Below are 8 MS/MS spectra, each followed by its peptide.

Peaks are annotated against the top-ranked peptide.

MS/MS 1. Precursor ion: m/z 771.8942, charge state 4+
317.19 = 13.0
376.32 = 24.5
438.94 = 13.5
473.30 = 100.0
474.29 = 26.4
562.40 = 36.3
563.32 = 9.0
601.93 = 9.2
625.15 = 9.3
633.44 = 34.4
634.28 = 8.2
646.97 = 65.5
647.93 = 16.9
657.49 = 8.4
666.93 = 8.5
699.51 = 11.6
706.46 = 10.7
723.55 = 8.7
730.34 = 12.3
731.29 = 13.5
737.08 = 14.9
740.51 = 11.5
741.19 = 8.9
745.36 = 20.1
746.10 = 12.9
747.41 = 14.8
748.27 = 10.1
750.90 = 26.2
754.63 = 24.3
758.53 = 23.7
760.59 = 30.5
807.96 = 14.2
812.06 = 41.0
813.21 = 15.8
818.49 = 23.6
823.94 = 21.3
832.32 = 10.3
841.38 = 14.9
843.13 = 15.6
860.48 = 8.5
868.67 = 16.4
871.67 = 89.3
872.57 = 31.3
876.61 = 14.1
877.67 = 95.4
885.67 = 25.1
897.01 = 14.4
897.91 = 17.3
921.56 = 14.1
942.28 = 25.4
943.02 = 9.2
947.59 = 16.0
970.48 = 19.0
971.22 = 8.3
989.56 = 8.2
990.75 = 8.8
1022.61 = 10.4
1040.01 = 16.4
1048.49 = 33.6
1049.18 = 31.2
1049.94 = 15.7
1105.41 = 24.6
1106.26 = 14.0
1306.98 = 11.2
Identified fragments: 376.32 -> y1 +K[+229.1629] | 473.30 -> y2 +P | 633.44 -> y3 +C[+57.0215] | 317.19 -> y3²⁺ | 438.94 -> y5²⁺ +DQ | 989.56 -> y6 +L | 601.93 -> y8²⁺ +NV | 897.01 -> y13²⁺ | 970.48 -> y14²⁺ +F | 657.49 -> b4 | 646.97 -> b10²⁺ | 812.06 -> b13²⁺ +MQA | 885.67 -> b14²⁺ +F | 942.28 -> b15²⁺ +L | 1048.49 -> b17²⁺ +NV | 1105.41 -> b18²⁺ +L | 1306.98 -> b21²⁺ +DQC[+57.0215] | 876.61 -> y5 or b14-H2O²⁺ | 474.29 -> y2 M+1 | 634.28 -> y3 M+1
Candidates, best first:
#1 [+229.1629]-QEGIATSDNFMQAFLNVLDQC[+57.0215]PK[+229.1629] (confidence 0.90)
Mods: a TMT 6/10/11-plex tag on the N-terminus, carbamidomethylation on C21 and a TMT 6/10/11-plex tag on K23 | Explained intensity: 38% | Cleavages seen: 11 of 22 | Observed mass: 3083.548 Da

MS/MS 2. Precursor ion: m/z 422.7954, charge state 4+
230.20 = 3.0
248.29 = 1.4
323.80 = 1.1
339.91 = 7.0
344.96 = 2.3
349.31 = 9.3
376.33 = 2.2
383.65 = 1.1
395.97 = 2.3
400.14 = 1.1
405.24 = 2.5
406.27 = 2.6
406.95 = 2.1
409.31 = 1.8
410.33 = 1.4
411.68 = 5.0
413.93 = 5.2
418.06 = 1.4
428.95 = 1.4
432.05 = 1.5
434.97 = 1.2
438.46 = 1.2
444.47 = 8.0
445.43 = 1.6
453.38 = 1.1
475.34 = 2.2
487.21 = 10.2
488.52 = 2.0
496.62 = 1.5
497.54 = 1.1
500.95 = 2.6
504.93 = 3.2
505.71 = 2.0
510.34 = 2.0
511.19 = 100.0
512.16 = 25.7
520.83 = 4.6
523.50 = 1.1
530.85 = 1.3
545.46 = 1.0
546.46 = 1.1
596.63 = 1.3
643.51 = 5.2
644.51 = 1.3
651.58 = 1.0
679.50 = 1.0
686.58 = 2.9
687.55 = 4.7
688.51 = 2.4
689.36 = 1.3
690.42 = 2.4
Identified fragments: 376.33 -> y1 +K[+229.1629] | 475.34 -> y2 +V | 643.51 -> y4 +PA | 500.95 -> y5²⁺ +K[+229.1629] | 644.51 -> y4 M+1
Candidates, best first:
#1 [+229.1629]-TK[+229.1629]K[+229.1629]PAVK[+229.1629] (confidence 0.90)
Mods: a TMT 6/10/11-plex tag on the N-terminus, a TMT 6/10/11-plex tag on K2, a TMT 6/10/11-plex tag on K3 and a TMT 6/10/11-plex tag on K7 | Explained intensity: 5% | Cleavages seen: 4 of 6 | Observed mass: 1687.152 Da

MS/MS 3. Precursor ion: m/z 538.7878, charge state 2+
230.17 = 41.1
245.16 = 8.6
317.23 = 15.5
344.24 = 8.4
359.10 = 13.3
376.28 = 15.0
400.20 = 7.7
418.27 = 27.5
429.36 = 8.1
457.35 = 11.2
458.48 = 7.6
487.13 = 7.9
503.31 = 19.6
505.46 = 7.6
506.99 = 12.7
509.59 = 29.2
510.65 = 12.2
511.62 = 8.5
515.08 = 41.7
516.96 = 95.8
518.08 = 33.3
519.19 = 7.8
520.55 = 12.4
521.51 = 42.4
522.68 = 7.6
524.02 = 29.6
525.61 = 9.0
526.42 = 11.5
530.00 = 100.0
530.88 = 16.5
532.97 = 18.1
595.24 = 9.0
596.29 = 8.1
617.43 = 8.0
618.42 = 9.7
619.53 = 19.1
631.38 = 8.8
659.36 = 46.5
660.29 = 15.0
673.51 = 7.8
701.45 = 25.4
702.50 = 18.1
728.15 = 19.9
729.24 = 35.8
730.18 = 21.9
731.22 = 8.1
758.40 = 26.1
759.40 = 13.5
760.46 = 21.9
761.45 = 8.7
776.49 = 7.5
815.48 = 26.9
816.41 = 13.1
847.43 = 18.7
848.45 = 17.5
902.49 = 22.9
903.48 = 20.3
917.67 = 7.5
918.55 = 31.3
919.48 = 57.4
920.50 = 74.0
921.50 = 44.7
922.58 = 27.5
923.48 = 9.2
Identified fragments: 376.28 -> y4 | 659.36 -> y6 +PW | 760.46 -> y7 +T | 317.23 -> b1 +[+229.1629]-S | 418.27 -> b2 +T | 701.45 -> b4 +PW | 758.40 -> b5 +G | 815.48 -> b6 +G | 902.49 -> b7 +S | 245.16 -> y2-NH3 | 400.20 -> b2-H2O | 673.51 -> a4 | 530.00 -> prec-H2O²⁺ | 660.29 -> y6 M+1 | 759.40 -> b5 M+1 | 761.45 -> y7 M+1 | 816.41 -> b6 M+1
Candidates, best first:
#1 [+229.1629]-STPWGGSR (confidence 0.99)
Mods: a TMT 6/10/11-plex tag on the N-terminus | Explained intensity: 29% | Cleavages seen: 6 of 7 | Observed mass: 1075.561 Da

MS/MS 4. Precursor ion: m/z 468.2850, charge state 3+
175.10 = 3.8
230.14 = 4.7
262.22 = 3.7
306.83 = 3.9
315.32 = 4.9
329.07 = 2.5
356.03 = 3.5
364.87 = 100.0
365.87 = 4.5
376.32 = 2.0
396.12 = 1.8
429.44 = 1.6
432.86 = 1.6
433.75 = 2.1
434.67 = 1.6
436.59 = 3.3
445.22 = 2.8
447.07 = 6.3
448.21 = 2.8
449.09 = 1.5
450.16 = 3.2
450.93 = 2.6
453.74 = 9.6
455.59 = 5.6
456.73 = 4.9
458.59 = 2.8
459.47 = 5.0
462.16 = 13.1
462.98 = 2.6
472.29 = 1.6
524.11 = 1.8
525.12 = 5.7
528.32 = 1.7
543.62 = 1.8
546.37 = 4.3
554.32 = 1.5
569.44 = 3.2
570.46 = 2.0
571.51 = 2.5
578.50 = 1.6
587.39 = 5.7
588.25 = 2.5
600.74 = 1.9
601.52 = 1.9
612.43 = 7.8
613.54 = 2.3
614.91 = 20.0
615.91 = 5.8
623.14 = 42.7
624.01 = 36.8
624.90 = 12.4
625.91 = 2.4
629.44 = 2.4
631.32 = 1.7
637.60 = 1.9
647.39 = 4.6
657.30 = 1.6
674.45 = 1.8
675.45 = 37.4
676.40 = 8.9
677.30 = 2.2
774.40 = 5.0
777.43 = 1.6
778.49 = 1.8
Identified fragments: 175.10 -> y1 +R | 629.44 -> y3 +PK[+229.1629] | 364.87 -> y4²⁺ +V | 445.22 -> b2 +[+229.1629]-SQ | 546.37 -> b3 +T | 675.45 -> b4 +E | 774.40 -> b5 +V | 614.91 -> b7²⁺ +PK[+229.1629] | 462.16 -> prec-H2O³⁺ | 676.40 -> b4 M+1
Candidates, best first:
#1 [+229.1629]-SQTEVPK[+229.1629]R (confidence 0.98)
Mods: a TMT 6/10/11-plex tag on the N-terminus and a TMT 6/10/11-plex tag on K7 | Explained intensity: 44% | Cleavages seen: 5 of 7 | Observed mass: 1401.833 Da

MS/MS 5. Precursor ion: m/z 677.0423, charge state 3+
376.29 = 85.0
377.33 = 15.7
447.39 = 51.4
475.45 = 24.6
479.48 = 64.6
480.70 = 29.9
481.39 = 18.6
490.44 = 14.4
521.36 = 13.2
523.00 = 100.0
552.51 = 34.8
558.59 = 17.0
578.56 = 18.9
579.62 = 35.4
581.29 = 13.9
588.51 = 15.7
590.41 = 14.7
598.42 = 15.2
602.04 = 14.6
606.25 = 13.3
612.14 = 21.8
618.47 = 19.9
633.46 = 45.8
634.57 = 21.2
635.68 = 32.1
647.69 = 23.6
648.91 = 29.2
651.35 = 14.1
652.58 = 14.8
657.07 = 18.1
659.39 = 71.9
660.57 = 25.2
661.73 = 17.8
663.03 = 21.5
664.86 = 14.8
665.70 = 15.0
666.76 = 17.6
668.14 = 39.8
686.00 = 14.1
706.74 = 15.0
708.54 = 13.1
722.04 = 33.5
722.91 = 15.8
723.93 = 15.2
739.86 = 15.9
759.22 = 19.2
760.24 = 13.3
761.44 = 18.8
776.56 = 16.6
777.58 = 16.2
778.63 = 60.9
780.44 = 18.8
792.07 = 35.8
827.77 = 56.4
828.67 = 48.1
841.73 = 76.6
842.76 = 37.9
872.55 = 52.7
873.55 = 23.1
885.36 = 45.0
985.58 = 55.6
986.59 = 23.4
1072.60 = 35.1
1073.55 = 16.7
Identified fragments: 376.29 -> y1 +K[+229.1629] | 447.39 -> y2 +A | 633.46 -> y3 +W | 761.44 -> y4 +Q | 479.48 -> y6²⁺ +PV | 523.00 -> y7²⁺ +S | 579.62 -> y8²⁺ +L | 841.73 -> y12²⁺ | 885.36 -> y13²⁺ +S | 872.55 -> b7 | 985.58 -> b8 +L | 1072.60 -> b9 +S | 792.07 -> b13²⁺ | 827.77 -> b14²⁺ +A | 377.33 -> y1 M+1 | 634.57 -> y3 M+1 | 873.55 -> b7 M+1 | 986.59 -> b8 M+1 | 1073.55 -> b9 M+1
Candidates, best first:
#1 [+42.0106]-AFSPWQILSPVQWAK[+229.1629] (confidence 0.99)
Mods: acetylation on the N-terminus and a TMT 6/10/11-plex tag on K15 | Explained intensity: 46% | Cleavages seen: 9 of 14 | Observed mass: 2028.105 Da

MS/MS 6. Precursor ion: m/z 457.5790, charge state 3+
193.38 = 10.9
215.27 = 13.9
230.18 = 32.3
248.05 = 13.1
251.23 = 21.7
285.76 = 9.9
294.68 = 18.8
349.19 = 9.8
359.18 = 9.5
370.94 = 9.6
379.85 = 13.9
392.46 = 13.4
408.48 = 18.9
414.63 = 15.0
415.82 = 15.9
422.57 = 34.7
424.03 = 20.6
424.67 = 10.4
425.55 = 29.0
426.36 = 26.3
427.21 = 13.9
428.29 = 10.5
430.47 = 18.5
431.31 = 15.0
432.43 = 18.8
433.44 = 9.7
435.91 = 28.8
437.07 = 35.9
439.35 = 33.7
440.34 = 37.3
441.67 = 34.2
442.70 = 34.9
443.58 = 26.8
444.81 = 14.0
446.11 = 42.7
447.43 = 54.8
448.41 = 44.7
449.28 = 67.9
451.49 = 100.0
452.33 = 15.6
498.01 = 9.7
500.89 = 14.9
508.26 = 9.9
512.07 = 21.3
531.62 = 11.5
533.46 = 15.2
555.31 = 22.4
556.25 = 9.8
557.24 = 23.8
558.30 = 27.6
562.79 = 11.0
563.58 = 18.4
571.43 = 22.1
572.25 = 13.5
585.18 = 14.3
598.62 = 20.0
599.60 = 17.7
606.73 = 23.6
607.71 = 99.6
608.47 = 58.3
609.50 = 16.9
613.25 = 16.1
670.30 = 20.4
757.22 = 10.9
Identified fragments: 349.19 -> y3 +SSR | 613.25 -> y5 +TY | 670.30 -> y6 +G | 392.46 -> y7²⁺ +L | 435.91 -> y8²⁺ +S | 251.23 -> b2²⁺ +[+229.1629]-RD | 294.68 -> b3²⁺ +S | 379.85 -> b5²⁺ +LG | 430.47 -> b6²⁺ +T | 555.31 -> b8²⁺ +YS | 512.07 -> b7²⁺ or y4 | 451.49 -> prec-H2O³⁺
Candidates, best first:
#1 [+229.1629]-RDSLGTYSSR (confidence 0.99)
Mods: a TMT 6/10/11-plex tag on the N-terminus | Explained intensity: 20% | Cleavages seen: 7 of 9 | Observed mass: 1369.715 Da

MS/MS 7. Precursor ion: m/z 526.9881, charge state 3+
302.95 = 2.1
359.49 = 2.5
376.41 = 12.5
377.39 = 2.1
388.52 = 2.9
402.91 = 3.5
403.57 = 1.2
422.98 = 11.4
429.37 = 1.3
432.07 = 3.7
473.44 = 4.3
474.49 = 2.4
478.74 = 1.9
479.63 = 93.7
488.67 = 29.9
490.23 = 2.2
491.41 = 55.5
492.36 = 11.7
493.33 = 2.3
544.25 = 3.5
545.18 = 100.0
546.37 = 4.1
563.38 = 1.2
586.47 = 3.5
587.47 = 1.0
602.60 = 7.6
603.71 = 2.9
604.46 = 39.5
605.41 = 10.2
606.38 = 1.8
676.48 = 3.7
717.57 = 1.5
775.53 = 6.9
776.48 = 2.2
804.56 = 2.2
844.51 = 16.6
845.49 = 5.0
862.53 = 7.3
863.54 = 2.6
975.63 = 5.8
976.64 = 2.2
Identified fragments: 376.41 -> y1 +K[+229.1629] | 491.41 -> y2 +D | 604.46 -> y3 +L | 302.95 -> y3²⁺ | 717.57 -> y4 +I | 804.56 -> y5 +S | 402.91 -> y5²⁺ | 563.38 -> b3 +[+229.1629]-FAD | 676.48 -> b4 +I | 775.53 -> b5 +V | 388.52 -> b5²⁺ | 862.53 -> b6 +S | 975.63 -> b7 +I | 488.67 -> b7²⁺ | 545.18 -> b8²⁺ +L | 473.44 -> y2-H2O | 586.47 -> y3-H2O | 844.51 -> b6-H2O | 422.98 -> b6-H2O²⁺ | 479.63 -> b7-H2O²⁺ | 492.36 -> y2 M+1 | 587.47 -> y3-H2O M+1 | 605.41 -> y3 M+1 | 776.48 -> b5 M+1 | 845.49 -> b6-H2O M+1 | 863.54 -> b6 M+1 | 976.64 -> b7 M+1
Candidates, best first:
#1 [+229.1629]-FADIVSILDK[+229.1629] (confidence 0.99)
Mods: a TMT 6/10/11-plex tag on the N-terminus and a TMT 6/10/11-plex tag on K10 | Explained intensity: 92% | Cleavages seen: 7 of 9 | Observed mass: 1577.942 Da

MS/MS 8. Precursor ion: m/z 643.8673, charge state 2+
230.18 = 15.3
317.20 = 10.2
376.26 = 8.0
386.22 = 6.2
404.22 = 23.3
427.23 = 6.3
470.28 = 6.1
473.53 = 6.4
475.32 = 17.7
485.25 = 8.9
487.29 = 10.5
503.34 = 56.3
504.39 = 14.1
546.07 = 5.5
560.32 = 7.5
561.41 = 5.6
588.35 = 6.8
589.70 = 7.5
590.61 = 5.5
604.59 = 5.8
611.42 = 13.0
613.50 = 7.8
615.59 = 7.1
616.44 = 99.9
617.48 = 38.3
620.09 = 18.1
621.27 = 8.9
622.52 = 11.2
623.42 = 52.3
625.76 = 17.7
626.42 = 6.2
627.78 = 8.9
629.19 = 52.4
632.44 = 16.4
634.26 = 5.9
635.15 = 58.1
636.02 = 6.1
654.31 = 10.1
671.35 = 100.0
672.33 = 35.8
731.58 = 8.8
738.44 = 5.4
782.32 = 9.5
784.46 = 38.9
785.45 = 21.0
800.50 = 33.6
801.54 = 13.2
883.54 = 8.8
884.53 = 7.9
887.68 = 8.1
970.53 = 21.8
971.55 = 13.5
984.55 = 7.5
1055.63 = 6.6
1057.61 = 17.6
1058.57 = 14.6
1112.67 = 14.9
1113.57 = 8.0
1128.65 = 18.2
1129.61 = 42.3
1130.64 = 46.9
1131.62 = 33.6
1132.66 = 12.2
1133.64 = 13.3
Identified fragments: 487.29 -> y5 | 671.35 -> y7 +PS | 784.46 -> y8 +L | 883.54 -> y9 +V | 970.53 -> y10 +S | 317.20 -> b1 +[+229.1629]-S | 404.22 -> b2 +S | 503.34 -> b3 +V | 616.44 -> b4 +L | 800.50 -> b6 +PS | 984.55 -> b8 +PS | 1055.63 -> b9 +A | 1112.67 -> b10 +G | 470.28 -> y5-NH3 | 654.31 -> y7-NH3 | 386.22 -> b2-H2O | 485.25 -> b3-H2O | 376.26 -> a2 | 475.32 -> a3 | 588.35 -> a4 | 635.15 -> prec-H2O²⁺ | 504.39 -> b3 M+1 | 617.48 -> b4 M+1 | 672.33 -> y7 M+1 | 785.45 -> y8 M+1 | 801.54 -> b6 M+1 | 971.55 -> y10 M+1 | 1113.57 -> b10 M+1
Candidates, best first:
#1 [+229.1629]-SSVLPSPSAGR (confidence 0.99)
Mods: a TMT 6/10/11-plex tag on the N-terminus | Explained intensity: 57% | Cleavages seen: 8 of 10 | Observed mass: 1285.720 Da

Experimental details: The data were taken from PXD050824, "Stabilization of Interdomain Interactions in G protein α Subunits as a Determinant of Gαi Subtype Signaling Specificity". Organism: Homo sapiens. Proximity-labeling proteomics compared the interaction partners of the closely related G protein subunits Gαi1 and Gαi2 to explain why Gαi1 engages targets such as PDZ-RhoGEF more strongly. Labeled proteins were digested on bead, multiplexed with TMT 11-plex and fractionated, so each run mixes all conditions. On-bead tryptic digestion of proximity-labeled proteins, TMT 11-plex labeling, high-pH reversed-phase fractionation into eight fractions; nanoLC C18 50 cm, Orbitrap Fusion with multinotch SPS-MS3 quantitation. enzyme=trypsin. MS2 spectra: CID, acquired on Orbitrap Fusion. Fragments were measured at unit resolution, so match them within 0.5 m/z.